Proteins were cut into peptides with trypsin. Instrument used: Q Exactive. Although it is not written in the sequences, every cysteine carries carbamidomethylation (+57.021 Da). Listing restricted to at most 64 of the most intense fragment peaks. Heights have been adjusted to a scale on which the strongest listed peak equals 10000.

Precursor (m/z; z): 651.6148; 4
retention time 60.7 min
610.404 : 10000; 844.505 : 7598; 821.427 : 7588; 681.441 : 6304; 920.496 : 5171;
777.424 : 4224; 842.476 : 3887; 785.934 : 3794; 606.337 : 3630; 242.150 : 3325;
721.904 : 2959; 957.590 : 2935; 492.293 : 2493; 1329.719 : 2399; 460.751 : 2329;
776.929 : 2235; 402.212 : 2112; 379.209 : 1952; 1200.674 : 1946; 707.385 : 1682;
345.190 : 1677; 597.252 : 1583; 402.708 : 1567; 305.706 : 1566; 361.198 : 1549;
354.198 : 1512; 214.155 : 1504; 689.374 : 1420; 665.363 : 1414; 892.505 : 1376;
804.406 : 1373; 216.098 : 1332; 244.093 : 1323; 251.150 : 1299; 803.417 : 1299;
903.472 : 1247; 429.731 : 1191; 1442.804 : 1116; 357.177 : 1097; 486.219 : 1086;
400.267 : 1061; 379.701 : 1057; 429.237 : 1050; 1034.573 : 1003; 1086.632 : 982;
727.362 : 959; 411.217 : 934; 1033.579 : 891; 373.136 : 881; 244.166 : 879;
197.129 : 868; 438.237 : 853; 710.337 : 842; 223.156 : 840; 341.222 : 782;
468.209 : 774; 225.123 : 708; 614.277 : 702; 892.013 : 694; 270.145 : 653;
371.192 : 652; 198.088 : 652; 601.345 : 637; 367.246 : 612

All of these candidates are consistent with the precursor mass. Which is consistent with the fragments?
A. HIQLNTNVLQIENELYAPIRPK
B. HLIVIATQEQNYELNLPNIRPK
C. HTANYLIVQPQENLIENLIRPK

Answer A: HIQLNTNVLQIENELYAPIRPK. Ion types: b and y; matched: 28 for A, 4 for B and 2 for C.

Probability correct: 99%
Labelled peaks: 198.088 is int NT-H2O; 214.155 is int IQ-CO; 216.098 is int NT; 223.156 is a2; 242.150 is int IQ; 244.093 is int EN; 244.166 is y2; 251.150 is b2; 305.706 is y5++; 341.222 is y6++; 345.190 is b6-H2O++; 354.198 is b6++; 357.177 is int IEN; 361.198 is b3-H2O; 367.246 is int PIR; 371.192 is int QIE; 373.136 is int ENE; 379.209 is b3; 400.267 is y3; 402.212 is b7-H2O++; 402.708 is b7-NH3++; 411.217 is b7++; 460.751 is b8++; 486.219 is int IENE; 492.293 is b4; 606.337 is b5; 610.404 is y5; 665.363 is y11++; 681.441 is y6; 689.374 is b6-H2O; 707.385 is b6; 721.904 is y12++; 776.929 is y13-H2O++; 777.424 is y13-NH3++; 785.934 is y13++; 803.417 is b7-H2O; 804.406 is b7-NH3; 821.427 is b7; 842.476 is y14++; 844.505 is y7; 892.013 is y15++; 892.505 is a8; 903.472 is b8-NH3; 920.496 is b8; 957.590 is y8; 1033.579 is b9; 1034.573 is b9 isotope; 1086.632 is y9; 1200.674 is y10; 1329.719 is y11; 1442.804 is y12